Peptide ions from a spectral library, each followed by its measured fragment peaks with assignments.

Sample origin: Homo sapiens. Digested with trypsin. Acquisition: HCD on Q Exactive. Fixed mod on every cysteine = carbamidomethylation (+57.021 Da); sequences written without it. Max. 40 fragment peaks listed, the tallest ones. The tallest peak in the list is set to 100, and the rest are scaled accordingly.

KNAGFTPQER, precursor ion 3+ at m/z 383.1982
102.055 ... 9 Imm-E
110.071 ... 27
115.086 ... 9
120.081 ... 55 Imm-F
129.102 ... 100
130.086 ... 24
136.076 ... 12
147.112 ... 25
175.119 ... 47 y1
203.102 ... 7
218.150 ... 8
226.117 ... 18 b2-NH3
227.435 ... 7
244.163 ... 7
253.986 ... 35
265.140 ... 51 y4^2
271.998 ... 10
287.160 ... 7
304.161 ... 7 y2
404.214 ... 11
406.167 ... 8
432.218 ... 25 y3
517.267 ... 10
518.268 ... 11 b5
529.273 ... 72 y4
Estimated confidence: secure

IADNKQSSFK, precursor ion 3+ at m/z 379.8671
110.071 ... 24
115.087 ... 7
120.081 ... 37 Imm-F
129.102 ... 100 y1-H2O
130.086 ... 38 y1-NH3
141.066 ... 17
147.113 ... 56 y1
157.134 ... 25 a2
159.076 ... 11 internal AD-CO
175.119 ... 14
181.098 ... 6
185.056 ... 5
185.128 ... 12 b2
187.071 ... 12 internal AD
194.625 ... 7
209.092 ... 12
226.119 ... 16
243.146 ... 6 internal NK
251.151 ... 7
272.171 ... 8
294.181 ... 16 y2
323.136 ... 9
341.146 ... 6
350.708 ... 16
362.704 ... 7 y6^2
367.695 ... 8
394.175 ... 5
411.210 ... 13 y7-NH3^2
419.724 ... 43 y7^2
468.245 ... 28 y4
468.726 ... 12 y8-NH3^2
469.241 ... 8
477.237 ... 20 y8^2
504.244 ... 13 y9-NH3^2
512.756 ... 39 y9^2
578.292 ... 10 y5-H2O
579.278 ... 16 y5-NH3
596.303 ... 19 y5
724.398 ... 13 y6
838.443 ... 9 y7
Estimated confidence: secure